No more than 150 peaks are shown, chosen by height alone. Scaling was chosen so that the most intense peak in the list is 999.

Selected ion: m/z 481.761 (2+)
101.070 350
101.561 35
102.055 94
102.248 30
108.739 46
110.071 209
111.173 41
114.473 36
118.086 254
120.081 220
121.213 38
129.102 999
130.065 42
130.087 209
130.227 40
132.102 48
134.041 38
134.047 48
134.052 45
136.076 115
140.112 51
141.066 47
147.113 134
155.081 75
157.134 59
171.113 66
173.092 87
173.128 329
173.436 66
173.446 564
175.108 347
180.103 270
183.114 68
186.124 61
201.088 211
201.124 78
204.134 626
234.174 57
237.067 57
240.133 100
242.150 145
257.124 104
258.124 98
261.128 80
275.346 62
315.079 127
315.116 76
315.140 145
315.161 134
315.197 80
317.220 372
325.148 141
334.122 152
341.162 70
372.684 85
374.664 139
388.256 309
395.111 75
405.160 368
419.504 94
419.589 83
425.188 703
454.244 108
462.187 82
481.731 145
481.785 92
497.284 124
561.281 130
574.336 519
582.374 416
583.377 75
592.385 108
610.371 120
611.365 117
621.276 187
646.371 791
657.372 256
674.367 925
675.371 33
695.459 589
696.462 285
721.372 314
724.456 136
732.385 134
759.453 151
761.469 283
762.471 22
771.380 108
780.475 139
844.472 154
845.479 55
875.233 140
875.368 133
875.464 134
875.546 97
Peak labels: 147.113 = y1+ | 204.134 = y2+ | 317.220 = y3+ | 388.256 = y4+ | 574.336 = y5+ | 721.372 = y6+ | 242.150 = b3+ | 129.102 = y1-H2O+ | 130.087 = y1-NH3+ | 186.124 = y2-H2O+ | 657.372 = y6-CH4SO+ | 101.070 = a2+
Peptide: GALM(+15.99)WALGK
Reliability: high, 99%
Not ruled out: -
Mods: oxidation on M4 | Formula: C44H71N11O11S | Explained intensity: 25% | Bond coverage: 6 of 8 | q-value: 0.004 | Source protein: EH domain-containing protein 2 (EHD2, Q9NZN4) | Residues: 234-242 | Measured neutral mass: 961.507 Da | Order not fixed by the main ion series: G1-L3

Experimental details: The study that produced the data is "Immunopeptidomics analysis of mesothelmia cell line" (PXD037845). Derived from Homo sapiens. Data were acquired on peptides that had not been treated with a protease. MS instrument: Orbitrap Fusion.